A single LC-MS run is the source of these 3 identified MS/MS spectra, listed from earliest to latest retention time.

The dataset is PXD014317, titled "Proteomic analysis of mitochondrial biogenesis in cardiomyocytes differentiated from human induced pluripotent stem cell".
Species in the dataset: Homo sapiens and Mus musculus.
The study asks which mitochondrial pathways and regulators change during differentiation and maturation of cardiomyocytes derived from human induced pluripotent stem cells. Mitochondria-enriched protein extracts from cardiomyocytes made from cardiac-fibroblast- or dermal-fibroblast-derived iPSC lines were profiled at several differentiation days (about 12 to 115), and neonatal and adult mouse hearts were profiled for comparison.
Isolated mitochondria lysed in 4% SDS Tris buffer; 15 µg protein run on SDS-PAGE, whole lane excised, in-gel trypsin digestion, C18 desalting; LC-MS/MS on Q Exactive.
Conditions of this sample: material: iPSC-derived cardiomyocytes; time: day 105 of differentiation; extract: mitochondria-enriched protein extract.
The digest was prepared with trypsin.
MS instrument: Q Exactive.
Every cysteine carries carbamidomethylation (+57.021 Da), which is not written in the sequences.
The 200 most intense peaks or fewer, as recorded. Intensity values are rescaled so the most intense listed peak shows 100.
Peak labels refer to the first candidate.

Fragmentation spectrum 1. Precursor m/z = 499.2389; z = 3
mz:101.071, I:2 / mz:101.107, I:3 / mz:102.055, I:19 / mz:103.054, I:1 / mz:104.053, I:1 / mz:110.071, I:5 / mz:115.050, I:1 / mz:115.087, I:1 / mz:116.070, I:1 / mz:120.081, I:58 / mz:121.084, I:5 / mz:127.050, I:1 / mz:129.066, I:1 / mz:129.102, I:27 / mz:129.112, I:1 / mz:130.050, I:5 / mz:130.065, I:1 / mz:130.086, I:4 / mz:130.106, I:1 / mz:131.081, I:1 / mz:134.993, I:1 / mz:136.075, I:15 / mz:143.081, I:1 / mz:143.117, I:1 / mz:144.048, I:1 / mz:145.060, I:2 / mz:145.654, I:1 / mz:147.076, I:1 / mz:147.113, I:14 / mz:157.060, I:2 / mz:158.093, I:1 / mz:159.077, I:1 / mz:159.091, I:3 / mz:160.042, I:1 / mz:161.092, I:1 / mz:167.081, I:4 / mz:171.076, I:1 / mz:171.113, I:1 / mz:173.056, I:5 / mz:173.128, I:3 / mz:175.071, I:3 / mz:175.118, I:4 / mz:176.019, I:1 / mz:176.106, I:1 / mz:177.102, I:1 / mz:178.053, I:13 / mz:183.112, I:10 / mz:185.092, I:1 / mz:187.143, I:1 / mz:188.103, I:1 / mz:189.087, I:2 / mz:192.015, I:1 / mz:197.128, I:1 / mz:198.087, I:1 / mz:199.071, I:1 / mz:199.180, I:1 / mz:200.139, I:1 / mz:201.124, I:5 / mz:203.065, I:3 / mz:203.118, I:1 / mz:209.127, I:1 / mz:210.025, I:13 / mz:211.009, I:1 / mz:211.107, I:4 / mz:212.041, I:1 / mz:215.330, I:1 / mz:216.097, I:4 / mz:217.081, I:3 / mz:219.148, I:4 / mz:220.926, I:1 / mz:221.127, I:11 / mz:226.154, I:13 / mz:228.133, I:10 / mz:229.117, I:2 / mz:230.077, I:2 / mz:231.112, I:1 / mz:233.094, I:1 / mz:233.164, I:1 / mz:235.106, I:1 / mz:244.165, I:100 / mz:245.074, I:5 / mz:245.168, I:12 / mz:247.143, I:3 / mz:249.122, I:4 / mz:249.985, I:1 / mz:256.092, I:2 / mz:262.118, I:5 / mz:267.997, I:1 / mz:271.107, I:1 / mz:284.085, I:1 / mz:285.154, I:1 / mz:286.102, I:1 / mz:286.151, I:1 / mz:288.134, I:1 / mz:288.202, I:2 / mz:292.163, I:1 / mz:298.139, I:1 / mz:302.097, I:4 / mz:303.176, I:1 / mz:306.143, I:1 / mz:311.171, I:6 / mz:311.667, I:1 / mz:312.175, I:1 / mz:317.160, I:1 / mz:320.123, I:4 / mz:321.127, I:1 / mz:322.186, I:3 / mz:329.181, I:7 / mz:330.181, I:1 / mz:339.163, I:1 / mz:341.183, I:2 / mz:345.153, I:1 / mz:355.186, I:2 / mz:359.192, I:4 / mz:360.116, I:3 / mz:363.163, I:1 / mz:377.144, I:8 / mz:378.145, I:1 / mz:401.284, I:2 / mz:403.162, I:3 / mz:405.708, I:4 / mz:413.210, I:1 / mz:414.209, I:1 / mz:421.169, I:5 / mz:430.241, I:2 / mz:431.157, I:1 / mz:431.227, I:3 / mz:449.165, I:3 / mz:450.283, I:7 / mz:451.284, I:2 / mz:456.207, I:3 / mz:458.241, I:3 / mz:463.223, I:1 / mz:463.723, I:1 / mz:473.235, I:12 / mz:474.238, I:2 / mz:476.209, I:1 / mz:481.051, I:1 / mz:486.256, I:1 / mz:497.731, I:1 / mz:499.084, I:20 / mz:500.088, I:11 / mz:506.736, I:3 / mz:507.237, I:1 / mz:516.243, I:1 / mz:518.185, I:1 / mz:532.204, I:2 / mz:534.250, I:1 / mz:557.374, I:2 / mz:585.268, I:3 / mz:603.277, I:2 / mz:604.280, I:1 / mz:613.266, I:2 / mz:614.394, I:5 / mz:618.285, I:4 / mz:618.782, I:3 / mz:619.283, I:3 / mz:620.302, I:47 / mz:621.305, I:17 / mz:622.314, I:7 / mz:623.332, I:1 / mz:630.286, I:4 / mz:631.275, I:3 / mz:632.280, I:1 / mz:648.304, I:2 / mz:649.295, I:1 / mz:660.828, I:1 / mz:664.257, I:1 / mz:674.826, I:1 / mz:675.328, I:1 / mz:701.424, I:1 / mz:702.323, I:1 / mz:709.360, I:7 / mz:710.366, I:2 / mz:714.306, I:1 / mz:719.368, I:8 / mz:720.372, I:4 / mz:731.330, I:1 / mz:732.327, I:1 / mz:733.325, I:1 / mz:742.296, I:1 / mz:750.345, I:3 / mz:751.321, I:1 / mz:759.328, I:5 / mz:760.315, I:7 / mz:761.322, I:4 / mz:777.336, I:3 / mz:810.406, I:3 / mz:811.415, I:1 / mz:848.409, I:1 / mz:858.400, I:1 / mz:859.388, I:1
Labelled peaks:
- 147.113: y1 +K
- 244.165: y2 +P
- 359.192: y3 +D
- 473.235: y4 +N
- 620.302: y5 +F
- 719.368: y6 +V
- 848.409: y7 +E
- 228.133: b2 +LN
- 329.181: b3 +T
- 648.304: b6 +FGD
- 777.336: b7 +E
- 129.102: y1-18
- 130.086: y1-17
- 226.154: y2-18
- 341.183: y3-18
- 456.207: y4-17
- 603.277: y5-17
- 211.107: b2-17
- 311.171: b3-18
- 458.241: b4-18
- 516.243: b5-17
- 630.286: b6-18
- 631.275: b6-17
- 759.328: b7-18
- 760.315: b7-17
- 858.400: b8-18
- 859.388: b8-17
- 200.139: a2
- 145.060: internal GD-28
- 173.056: internal GD
- 188.103: internal NT-28
- 198.087: internal NT-18
- 201.124: internal EV-28
- 216.097: internal NT
- 217.081: internal DE-28
- 219.148: internal VF-28
- 221.127: internal TF-28
- 229.117: internal EV
- 230.077: internal ND
- 231.112: internal TF-18
- 245.074: internal DE
- 247.143: internal VF
- 249.122: internal TF
- 262.118: internal FN
- 284.085: internal GDE-18
- 288.134: internal TFG-18
- 302.097: internal GDE
- 306.143: internal TFG
- 320.123: internal FGD
- 345.153: internal NTF-18
- 363.163: internal NTF
- 377.144: internal FND
- 421.169: internal TFGD
- 449.165: internal FGDE
- 476.209: internal VFND
- 101.107: immonium K
- 102.055: immonium E
- 120.081: immonium F
- 121.084: immonium F+i
- 245.168: y2+i
- 312.175: b3-18+i
- 321.127: internal FGD+i
- 330.181: b3+i
- 378.145: internal FND+i
- 474.238: y4+i
- 604.280: y5-17+i
- 621.305: y5+i
- 622.314: y5+2i
- 632.280: b6-17+i
- 720.372: y6+i
- 761.322: b7-17+i
Best match: LNTFGDEVFNDPK (near certain, 99%)
Molecular formula: C67H98N16O23
Mass error: -2.8 ppm
Intensity explained: 65%

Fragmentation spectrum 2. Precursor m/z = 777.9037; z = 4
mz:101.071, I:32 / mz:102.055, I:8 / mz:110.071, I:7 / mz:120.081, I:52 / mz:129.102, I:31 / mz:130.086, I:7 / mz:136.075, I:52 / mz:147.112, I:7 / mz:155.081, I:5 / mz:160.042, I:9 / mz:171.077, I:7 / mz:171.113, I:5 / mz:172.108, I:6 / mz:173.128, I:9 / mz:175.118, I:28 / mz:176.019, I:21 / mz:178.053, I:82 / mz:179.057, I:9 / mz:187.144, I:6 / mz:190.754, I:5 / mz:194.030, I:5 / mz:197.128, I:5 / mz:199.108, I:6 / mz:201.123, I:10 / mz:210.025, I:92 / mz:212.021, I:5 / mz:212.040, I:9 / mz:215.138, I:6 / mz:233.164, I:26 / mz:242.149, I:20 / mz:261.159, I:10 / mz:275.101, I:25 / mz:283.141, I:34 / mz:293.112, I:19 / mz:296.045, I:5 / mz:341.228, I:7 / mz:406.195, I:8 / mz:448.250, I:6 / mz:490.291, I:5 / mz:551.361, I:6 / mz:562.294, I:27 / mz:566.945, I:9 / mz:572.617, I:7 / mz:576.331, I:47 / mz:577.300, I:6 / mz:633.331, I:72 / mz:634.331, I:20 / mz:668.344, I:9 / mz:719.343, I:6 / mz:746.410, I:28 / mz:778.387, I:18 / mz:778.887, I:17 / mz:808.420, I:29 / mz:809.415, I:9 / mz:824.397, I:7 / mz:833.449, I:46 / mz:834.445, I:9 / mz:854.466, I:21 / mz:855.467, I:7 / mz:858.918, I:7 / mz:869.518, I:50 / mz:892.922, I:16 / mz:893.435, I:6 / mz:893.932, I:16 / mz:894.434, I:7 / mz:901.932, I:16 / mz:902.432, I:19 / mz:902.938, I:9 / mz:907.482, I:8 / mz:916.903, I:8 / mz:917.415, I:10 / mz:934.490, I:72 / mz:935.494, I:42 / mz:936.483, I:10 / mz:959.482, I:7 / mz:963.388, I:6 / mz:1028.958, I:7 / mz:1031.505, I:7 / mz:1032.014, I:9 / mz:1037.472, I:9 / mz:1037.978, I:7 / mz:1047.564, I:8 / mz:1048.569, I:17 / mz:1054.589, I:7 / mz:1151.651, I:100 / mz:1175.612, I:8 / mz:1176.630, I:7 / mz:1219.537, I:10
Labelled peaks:
- 175.118: y1 +R
- 448.250: y4 +ATT
- 562.294: y5 +N
- 633.331: y6 +A
- 746.410: y7 +I
- 833.449: y8 +S
- 934.490: y9 +T
- 1047.564: y10 +I
- 1175.612: y11 +Q
- 1048.569: y20^2
- 1031.505: b19^2
- 858.918: b16-17^2
- 901.932: b17-18^2
- 201.123: a2
- 101.071: immonium Q
- 102.055: immonium E
- 110.071: immonium H
- 120.081: immonium F
- 634.331: y6+i
- 902.432: b17-18^2+i
- 902.938: b17-18^2+2i
- 935.494: y9+i
- 1032.014: b19^2+i
Best match: LDKFAAEHTIFASNTSSLQITSIANATTR (very likely, 90%)
Molecular formula: C135H218N38O46
Mass error: -1.0 ppm
Intensity explained: 34%
Taxon: Homo sapiens

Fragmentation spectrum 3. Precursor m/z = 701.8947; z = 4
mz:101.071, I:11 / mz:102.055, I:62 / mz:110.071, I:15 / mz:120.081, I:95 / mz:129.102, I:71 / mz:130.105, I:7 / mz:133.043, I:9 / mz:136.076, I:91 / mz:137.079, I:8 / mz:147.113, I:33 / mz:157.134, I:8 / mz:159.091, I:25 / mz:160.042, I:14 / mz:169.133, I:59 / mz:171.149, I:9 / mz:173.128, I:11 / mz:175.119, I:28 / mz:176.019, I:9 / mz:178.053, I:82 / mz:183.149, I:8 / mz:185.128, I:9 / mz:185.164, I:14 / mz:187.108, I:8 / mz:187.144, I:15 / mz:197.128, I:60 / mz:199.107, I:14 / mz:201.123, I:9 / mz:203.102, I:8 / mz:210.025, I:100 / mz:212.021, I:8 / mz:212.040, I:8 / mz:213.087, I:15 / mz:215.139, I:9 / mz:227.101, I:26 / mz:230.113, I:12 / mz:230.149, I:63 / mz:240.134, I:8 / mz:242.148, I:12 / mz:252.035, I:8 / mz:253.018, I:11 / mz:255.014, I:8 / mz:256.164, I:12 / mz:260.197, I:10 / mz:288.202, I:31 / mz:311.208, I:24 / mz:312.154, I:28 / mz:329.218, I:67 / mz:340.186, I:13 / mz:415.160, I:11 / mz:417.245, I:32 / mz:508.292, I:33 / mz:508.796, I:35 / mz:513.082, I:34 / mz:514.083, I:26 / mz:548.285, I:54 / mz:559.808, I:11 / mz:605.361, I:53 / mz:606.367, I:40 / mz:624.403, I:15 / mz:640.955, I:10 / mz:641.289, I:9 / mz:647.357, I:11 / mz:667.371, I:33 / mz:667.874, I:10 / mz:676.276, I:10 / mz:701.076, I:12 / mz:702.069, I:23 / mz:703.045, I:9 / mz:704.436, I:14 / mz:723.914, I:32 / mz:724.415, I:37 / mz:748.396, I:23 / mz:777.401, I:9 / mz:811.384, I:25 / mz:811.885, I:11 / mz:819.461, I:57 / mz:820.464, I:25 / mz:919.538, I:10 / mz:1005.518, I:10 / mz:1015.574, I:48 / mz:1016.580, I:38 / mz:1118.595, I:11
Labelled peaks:
- 147.113: y1 +K
- 260.197: y2 +L
- 605.361: y5 +PTF
- 704.436: y6 +V
- 819.461: y7 +D
- 1015.574: y9 +PV
- 508.292: y9^2
- 230.149: b2 +TK
- 329.218: b3 +V
- 624.403: b6 +PVV
- 667.371: b12^2
- 723.914: b13^2 +I
- 129.102: y1-18
- 311.208: b3-18
- 312.154: internal PVD
- 340.186: internal PEI
- 102.055: immonium E
- 120.081: immonium F
- 130.105: y1-18+i
- 508.796: y9^2+i
- 606.367: y5+i
- 667.874: b12^2+i
- 724.415: b13^2+i
- 820.464: y7+i
- 1016.580: y9+i
Best match: TKVPVVKEPEPEIITEPVDVPTFLK (very likely, 90%)
Molecular formula: C131H214N28O39
Mass error: -4.5 ppm
Intensity explained: 45%
Taxon: Homo sapiens